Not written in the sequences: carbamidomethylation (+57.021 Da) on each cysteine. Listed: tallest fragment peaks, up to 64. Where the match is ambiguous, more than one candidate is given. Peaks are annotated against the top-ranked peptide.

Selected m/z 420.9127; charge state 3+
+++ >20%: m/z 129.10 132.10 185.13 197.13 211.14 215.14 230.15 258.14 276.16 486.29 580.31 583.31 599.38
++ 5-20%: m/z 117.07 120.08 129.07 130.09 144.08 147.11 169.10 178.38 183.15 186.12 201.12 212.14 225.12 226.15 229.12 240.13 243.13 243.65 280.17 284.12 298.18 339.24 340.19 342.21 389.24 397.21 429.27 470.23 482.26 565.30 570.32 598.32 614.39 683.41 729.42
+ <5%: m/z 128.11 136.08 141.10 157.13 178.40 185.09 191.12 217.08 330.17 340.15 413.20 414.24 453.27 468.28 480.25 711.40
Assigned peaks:
* 147.11 = y1
* 389.24 = y3
* 486.29 = y4
* 243.65 = y4++
* 599.38 = y5
* 258.14 = b2
* 129.10 = y1-H2O
* 130.09 = y1-NH3
* 468.28 = y4-H2O
* 240.13 = b2-H2O
* 230.15 = a2
* 340.19 = LPE internal
* 397.21 = GLPE internal
* 453.27 = LPEL internal
* 120.08 = imm F
Peptide: KEIFSGLPELK (99%)
Molecular formula: C59H97N13O17
Calculated monoisotopic mass: 1259.7125 Da
Error: +3.0 ppm
Intensity explained: 37%
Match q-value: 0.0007
Protein: tRNA (cytosine(72)-C(5))-methyltransferase NSUN6 (NSUN6, Q8TEA1)
Protein positions: 182-192
Taxon: Homo sapiens

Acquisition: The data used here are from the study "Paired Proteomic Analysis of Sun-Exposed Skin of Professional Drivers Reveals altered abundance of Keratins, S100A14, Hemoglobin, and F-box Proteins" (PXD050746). The material is from Homo sapiens. Protease used: trypsin. Instrument: Orbitrap Fusion Lumos; fragmentation: HCD.